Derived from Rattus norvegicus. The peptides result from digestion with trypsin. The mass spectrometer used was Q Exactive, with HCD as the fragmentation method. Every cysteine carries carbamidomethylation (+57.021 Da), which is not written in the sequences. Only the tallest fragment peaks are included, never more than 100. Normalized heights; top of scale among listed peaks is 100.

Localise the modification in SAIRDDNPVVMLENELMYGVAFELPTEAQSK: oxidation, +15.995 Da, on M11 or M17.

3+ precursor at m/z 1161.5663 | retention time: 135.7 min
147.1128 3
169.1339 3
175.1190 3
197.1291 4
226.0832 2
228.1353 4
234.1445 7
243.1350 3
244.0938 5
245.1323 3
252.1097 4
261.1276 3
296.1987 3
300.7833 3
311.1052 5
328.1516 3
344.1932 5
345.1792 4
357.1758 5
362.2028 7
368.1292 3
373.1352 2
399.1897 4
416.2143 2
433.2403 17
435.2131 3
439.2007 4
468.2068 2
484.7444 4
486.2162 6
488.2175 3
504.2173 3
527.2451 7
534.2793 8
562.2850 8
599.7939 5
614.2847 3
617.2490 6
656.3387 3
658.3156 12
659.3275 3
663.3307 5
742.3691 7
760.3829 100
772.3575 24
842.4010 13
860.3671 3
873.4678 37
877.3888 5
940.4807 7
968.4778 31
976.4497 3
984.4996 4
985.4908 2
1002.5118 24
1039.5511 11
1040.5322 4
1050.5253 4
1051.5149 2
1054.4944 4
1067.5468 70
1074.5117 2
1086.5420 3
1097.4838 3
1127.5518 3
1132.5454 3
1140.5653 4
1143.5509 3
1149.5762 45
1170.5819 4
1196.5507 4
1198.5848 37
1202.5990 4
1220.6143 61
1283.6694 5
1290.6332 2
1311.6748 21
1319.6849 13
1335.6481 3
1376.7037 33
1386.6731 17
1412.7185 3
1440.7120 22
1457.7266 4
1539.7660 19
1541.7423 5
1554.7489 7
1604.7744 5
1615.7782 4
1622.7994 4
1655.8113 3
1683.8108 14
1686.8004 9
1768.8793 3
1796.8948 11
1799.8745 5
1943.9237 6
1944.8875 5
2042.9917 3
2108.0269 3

The modification must be on M17, not on M11, to fit b11 at 1198.5848, b12 at 1311.6748 and b13 at 1440.7120. The residue carrying it is M17: SAIRDDNPVVMLENELM(+15.99)YGVAFELPTEAQSK.

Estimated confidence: 99%
Peak annotations:
- y7, 760.38
- b10, 1067.55
- y11, 1220.61
- y10, 1149.58
- b11, 1198.58
- y8, 873.47
- y13, 1376.70
- b9, 968.48
- b7, 772.36
- y9, 1002.51
- b13, 1440.71
- b12, 1311.67
- y14, 1539.77
- y4, 433.24
- b15, 1683.81
- b15²⁺, 842.40
- y12, 1319.68
- b6, 658.32
- a10, 1039.55
- b16, 1796.89
- y15, 1686.80
- b10²⁺, 534.28
- y5, 562.29
- y2, 234.14
- y3, 362.20
- a9, 940.48
- y7-H2O, 742.37
- internal PTEAQ, 527.25
- b14, 1554.75
- internal LENE, 486.22
- b17, 1943.92
- internal LEN, 357.18
- y3-H2O, 344.19
- b11²⁺, 599.79
- y6, 663.33
- internal M(+15.99)Y, 311.11
- y16, 1799.87
- internal EN, 244.09
- a12, 1283.67
- internal PTEA, 399.19
- y15-CH4SO, 1622.80
- internal PV, 197.13
- y9-H2O, 984.50
- b9²⁺, 484.74
- y3-NH3, 345.18
- internal GVA, 228.14
- y11-H2O, 1202.60
- b10-NH3, 1050.53
- internal M(+15.99)YG, 368.13
- internal LM(+15.99), 261.13
- internal LE, 243.14
- internal PTE, 328.15
- b18-CH4SO, 2042.99
- internal PVV, 296.20
- internal MLEN, 488.22
- b8²⁺, 435.21
- internal ML, 245.13
- y1, 147.11
- y10-NH3, 1132.55
- a16, 1768.88
- a15, 1655.81
- b12²⁺, 656.34
- internal PV-CO, 169.13
- a13, 1412.72
- y19-CH4SO, 2108.03
- y9-NH3, 985.49
- internal ENE, 373.14
- internal EN-H2O, 226.08
- y4-NH3, 416.21